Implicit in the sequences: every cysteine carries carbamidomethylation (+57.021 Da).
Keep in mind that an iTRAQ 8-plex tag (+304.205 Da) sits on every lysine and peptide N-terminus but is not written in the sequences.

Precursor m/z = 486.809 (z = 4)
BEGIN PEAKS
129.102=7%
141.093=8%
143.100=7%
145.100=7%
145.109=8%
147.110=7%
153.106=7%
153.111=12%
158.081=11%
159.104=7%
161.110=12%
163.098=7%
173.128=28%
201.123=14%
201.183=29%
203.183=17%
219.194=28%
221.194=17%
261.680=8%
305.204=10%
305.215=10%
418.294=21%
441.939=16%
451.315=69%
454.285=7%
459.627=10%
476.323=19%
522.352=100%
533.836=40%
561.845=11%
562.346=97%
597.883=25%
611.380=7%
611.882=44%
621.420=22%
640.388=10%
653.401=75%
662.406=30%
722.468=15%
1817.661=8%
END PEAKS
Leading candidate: ITKDGVTVAK (secure, 99%)
Mods: only the fixed ones
Monoisotopic mass: 1943.2183 Da
Backbone bonds with an ion: 8 of 9
Neutral mass: 1943.207 Da
Assigned peaks:
- y2, 522.352
- b5(2+), 562.346
- b7-H2O(2+), 653.401
- y1, 451.315
- b6(2+), 611.882
- b4(2+), 533.836
- b7(2+), 662.406
- internal-VT-CO, 173.128
- y3, 621.420
- b1, 418.294
- b3(2+), 476.323
- y4, 722.468
- internal-VT, 201.123
- cleaved tag, 305.215
- y2(2+), 261.680

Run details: Origin (species): Phaeodactylum tricornutum. The spectra were recorded on LTQ Orbitrap Velos.